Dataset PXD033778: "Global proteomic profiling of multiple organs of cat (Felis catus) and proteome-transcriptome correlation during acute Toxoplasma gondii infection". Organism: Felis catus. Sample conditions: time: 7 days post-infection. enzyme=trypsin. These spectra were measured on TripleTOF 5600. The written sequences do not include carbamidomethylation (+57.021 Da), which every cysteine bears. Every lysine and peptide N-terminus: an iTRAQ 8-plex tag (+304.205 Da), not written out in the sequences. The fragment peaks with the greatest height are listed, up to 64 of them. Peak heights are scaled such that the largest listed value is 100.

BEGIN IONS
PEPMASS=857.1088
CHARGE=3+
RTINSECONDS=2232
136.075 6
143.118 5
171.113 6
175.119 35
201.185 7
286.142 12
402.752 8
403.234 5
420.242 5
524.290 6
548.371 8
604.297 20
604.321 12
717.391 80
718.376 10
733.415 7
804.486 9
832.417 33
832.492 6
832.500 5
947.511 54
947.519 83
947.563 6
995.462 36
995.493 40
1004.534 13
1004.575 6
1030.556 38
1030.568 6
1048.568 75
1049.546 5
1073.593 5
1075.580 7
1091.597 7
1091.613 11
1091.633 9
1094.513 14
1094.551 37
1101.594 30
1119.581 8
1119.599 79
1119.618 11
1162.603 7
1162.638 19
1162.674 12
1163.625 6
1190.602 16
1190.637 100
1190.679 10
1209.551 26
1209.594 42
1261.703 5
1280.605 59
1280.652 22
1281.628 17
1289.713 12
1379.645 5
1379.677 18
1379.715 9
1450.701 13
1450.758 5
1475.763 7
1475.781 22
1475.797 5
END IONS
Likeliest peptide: RGTGGVDTAAVADVYDISNIDR
Confidence in the match: 99%
Alternatives: -
Modifications: only the fixed ones
Elemental formula: C101[13C]7H177N32[15N]O39
Calculated mass: 2568.3087 Da
Mass error: -1.6 ppm
Source protein: Creatine kinase S-type, mitochondrial (CKMT2, A0ABI7Z3B1)
Position in protein: 354-375
Organism: Felis catus
Precursor neutral mass: 2568.305 Da
Residues whose order the peaks leave open: R1-G5, S18-N19, I20-D21
Fragment annotation:
* 136.075 = Imm-Y
* 143.118 = internal AV-CO
* 171.113 = internal AV
* 175.119 = y1
* 286.142 = internal VAD
* 403.234 = y3
* 604.297 = y5
* 717.391 = y6
* 733.415 = b5
* 832.417 = y7
* 832.492 = b6
* 947.519 = b7
* 995.493 = y8
* 1030.556 = b8-H2O
* 1048.568 = b8
* 1091.613 = a9
* 1094.551 = y9
* 1101.594 = b9-H2O
* 1119.599 = b9
* 1190.637 = b10
* 1209.594 = y10
* 1280.605 = y11
* 1289.713 = b11
* 1379.677 = y12
* 1450.701 = y13
* 1475.781 = b13